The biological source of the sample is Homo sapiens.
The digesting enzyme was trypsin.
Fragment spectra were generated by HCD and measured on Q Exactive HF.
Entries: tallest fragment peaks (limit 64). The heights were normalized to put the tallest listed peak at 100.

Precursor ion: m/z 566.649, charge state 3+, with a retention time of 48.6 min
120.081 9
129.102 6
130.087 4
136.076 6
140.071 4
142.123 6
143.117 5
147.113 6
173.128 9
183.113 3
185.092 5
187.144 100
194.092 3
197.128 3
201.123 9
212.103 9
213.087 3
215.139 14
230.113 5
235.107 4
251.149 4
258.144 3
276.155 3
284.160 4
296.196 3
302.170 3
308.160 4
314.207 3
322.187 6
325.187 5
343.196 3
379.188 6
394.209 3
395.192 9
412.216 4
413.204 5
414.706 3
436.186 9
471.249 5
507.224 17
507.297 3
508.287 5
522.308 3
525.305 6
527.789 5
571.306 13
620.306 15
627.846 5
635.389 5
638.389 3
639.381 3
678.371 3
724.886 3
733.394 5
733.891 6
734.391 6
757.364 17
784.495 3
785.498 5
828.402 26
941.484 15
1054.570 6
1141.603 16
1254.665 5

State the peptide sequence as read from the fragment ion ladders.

Precursor: m/z 566.649; charge: 3+; neutral mass: 1696.925 Da.

For the y series, read from the C-terminus and start from water plus a proton (19.018):
y1 147.113: +128.095 = K
y2 276.155: +129.042 = E
y3 436.186: +160.031 = C(+57.02)
y4 507.224: +71.038 = A
y5 620.306: +113.082 = L/I
y6 757.364: +137.058 = H
y7 828.402: +71.038 = A
y8 941.484: +113.082 = L/I
y9 1054.570: +113.086 = L/I
y10 1141.603: +87.033 = S
Last y ion to whole peptide (MH+): 556.33 = a gap, left open

Start at 1.007 (a proton) and follow the b series from the N-terminus:
b2 215.139: +214.132 = a gap that could be L/I + T
b3 343.196: +128.057 = Q

Across the two ladders, b 343.196 to the complement of y 1141.603: 214.14 = a gap that could be L/I + T

These singly charged ions give only part of the sequence: {214.132}Q{214.14}SLLAHLAC(cam)EK. Any L could be I.

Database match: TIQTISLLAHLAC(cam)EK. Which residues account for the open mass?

TI accounts for the 214.132 gap (calc. 214.132).
TI accounts for the 214.14 gap (calc. 214.132).
Its calculated mass is 1696.918 Da, and the precursor gives 1696.925.

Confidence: firm, 99%
Fragment assignments:
mz,ion
129.102,y1-H2O
130.087,y1-NH3
147.113,y1
173.128,int IS-CO
183.113,int IS-H2O
187.144,a2
197.128,b2-H2O
201.123,int IS
212.103,int QT-H2O
215.139,b2
230.113,int QT
251.149,int HL
258.144,y2-H2O
276.155,y2
284.160,int TIS-H2O
296.196,int ISL-H2O
302.170,int TIS
314.207,int ISL
322.187,int LAH
325.187,b3-H2O
343.196,b3
379.188,y6(2+)
414.706,y7(2+)
436.186,y3
471.249,y8(2+)
507.224,y4
527.789,y9(2+)
571.306,y10(2+)
620.306,y5
627.846,y11(2+)
678.371,y12(2+)
733.394,y13-H2O(2+)
733.891,y13-NH3(2+)
734.391,y13-NH3(2+) isotope
757.364,y6
828.402,y7
941.484,y8
1054.570,y9
1141.603,y10